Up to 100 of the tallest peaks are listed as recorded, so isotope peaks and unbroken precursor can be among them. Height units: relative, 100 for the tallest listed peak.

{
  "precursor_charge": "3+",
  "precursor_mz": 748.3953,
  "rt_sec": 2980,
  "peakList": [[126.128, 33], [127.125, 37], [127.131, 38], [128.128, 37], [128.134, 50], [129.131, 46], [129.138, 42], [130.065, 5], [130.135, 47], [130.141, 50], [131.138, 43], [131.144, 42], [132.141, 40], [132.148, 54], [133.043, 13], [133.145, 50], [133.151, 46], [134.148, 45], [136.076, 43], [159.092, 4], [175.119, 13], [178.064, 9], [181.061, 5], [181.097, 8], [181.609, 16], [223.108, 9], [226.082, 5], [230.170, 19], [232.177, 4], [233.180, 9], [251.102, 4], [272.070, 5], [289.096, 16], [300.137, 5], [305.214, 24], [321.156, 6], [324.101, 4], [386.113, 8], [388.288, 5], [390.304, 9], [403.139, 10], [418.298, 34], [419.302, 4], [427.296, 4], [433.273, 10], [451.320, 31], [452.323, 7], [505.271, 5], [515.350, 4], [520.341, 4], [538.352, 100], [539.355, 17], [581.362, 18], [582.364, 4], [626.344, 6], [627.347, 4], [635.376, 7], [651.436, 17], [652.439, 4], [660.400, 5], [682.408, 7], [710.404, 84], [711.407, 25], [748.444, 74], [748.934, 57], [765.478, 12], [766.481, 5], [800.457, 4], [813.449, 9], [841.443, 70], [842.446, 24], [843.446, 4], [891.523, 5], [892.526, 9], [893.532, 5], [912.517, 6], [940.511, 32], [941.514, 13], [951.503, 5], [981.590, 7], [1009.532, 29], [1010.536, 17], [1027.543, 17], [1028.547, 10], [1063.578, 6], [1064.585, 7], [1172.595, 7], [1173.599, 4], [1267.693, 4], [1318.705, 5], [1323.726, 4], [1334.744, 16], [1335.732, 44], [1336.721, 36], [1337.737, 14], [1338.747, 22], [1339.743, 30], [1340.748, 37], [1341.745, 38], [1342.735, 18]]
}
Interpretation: (+304.21)-LYEMVSYC(+57.02)QNISK(+304.21)
Confidence in the match: high
Formula: C87[13C]14H161N19[15N]4O29S2
Calculated mass: 2242.1623 Da
Precursor mass error: +0.8 ppm
Matched intensity: 70%
Cleavages seen: 10 of 12
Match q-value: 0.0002
Fragment ions:
m/z 126.128: tag reporter
m/z 127.125: tag reporter
m/z 127.131: tag reporter
m/z 128.128: tag reporter
m/z 128.134: tag reporter
m/z 129.131: tag reporter
m/z 129.138: tag reporter
m/z 130.135: tag reporter
m/z 130.141: tag reporter
m/z 131.138: tag reporter
m/z 131.144: tag reporter
m/z 132.141: tag reporter
m/z 132.148: tag reporter
m/z 133.043: imm C(cam)
m/z 133.145: tag reporter
m/z 133.151: tag reporter
m/z 134.148: tag reporter
m/z 136.076: imm Y
m/z 223.108: int(SY-28)
m/z 251.102: int(SY)
m/z 289.096: int(C(+57.02)Q)
m/z 305.214: tag ion
m/z 324.101: int(YC(+57.02))
m/z 390.304: a1
m/z 403.139: int(C(+57.02)QN)
m/z 418.298: b1
m/z 419.302: b1 M+1
m/z 451.320: y1
m/z 452.323: y1 M+1
m/z 520.341: y2-18
m/z 538.352: y2
m/z 539.355: y2 M+1
m/z 581.362: b2
m/z 582.364: b2 M+1
m/z 651.436: y3
m/z 652.439: y3 M+1
m/z 682.408: a3
m/z 710.404: b3
m/z 711.407: b3 M+1
m/z 765.478: y4
m/z 766.481: y4 M+1
m/z 813.449: a4
m/z 841.443: b4
m/z 842.446: b4 M+1
m/z 843.446: b4 M+2
m/z 912.517: a5
m/z 940.511: b5
m/z 941.514: b5 M+1
m/z 1009.532: b6-18
m/z 1010.536: b6-18 M+1
m/z 1027.543: b6
m/z 1028.547: b6 M+1
m/z 1172.595: b7-18
m/z 1173.599: b7-18 M+1

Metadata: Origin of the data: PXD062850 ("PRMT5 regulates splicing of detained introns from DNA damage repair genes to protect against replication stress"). The biological material was derived from Homo sapiens. Experimental condition: material: Merkel cell carcinoma cells. The proteins were cleaved with trypsin. Fragment spectra were generated by HCD and measured on Orbitrap Eclipse.